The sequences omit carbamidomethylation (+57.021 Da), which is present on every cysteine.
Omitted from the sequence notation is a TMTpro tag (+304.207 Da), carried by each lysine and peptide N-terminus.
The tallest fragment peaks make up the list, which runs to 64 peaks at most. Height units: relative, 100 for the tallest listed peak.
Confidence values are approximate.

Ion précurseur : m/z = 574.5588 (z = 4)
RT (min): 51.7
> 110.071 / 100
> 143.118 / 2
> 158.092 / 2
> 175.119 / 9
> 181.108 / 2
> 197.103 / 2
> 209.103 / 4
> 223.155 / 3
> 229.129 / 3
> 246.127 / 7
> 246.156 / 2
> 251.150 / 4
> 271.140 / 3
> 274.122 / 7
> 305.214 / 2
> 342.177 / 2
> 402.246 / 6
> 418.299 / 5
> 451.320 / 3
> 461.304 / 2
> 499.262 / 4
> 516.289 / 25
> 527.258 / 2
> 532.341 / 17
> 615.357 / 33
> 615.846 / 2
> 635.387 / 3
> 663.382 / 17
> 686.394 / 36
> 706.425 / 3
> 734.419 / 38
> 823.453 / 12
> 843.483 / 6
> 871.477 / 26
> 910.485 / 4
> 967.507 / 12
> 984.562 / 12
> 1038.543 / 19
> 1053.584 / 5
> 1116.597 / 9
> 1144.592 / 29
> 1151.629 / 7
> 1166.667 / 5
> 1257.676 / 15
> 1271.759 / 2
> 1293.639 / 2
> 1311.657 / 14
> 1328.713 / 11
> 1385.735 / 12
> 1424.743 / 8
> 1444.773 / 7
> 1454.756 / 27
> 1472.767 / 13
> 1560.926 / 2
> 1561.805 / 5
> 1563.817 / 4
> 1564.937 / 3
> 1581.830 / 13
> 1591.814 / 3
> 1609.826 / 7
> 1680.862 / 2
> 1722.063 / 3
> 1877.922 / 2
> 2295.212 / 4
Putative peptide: INMAHLCIAGSHAVNGVAR 99%
Modifications: only the fixed ones
Chemical formula: C91[13C]7H164N30[15N]2O27S2
Calculated monoisotopic mass: 2294.2061 Da
Precursor error: +0.0 ppm
Measured neutral mass: 2294.206 Da
Ions assigned:
175.119 y1
246.156 y2
402.246 y4
516.289 y5
615.357 y6
686.394 y7
823.453 y8
910.485 y9
967.507 y10
1038.543 y11
1151.629 y12
1311.657 y13
1424.743 y14
1561.805 y15
1877.922 y18
418.299 b1
532.341 b2
663.382 b3
734.419 b4
871.477 b5
984.562 b6
1144.592 b7
1257.676 b8
1328.713 b9
1385.735 b10
1472.767 b11
1609.826 b12
1680.862 b13
158.092 y1-NH3
229.129 y2-NH3
499.262 y5-NH3
1293.639 y13-H2O
1454.756 b11-H2O
1591.814 b12-H2O
635.387 a3
706.425 a4
843.483 a5
1116.597 a7
1444.773 a11
1581.830 a12
2295.212 prec
181.108 int. AH-CO
209.103 int. AH
223.155 int. HL-CO
246.127 int. LC-CO
251.150 int. HL
271.140 int. VNG
274.122 int. LC
342.177 int. AVNG
110.071 imm. H
305.214 cleaved tag

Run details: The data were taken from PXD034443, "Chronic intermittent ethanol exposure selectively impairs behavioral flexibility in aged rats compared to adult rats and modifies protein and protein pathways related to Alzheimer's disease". The sample was sourced from Rattus norvegicus. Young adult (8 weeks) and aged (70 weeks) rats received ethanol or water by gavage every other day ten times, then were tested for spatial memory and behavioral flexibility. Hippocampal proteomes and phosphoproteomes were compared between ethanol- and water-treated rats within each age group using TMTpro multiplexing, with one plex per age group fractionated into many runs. Sample details: material: hippocampus; time: aged (70 weeks old at start); tmt mix: ethanol gavage and water gavage rats; fraction: 16. Digestion protease: trypsin. These spectra were measured on Q Exactive HF.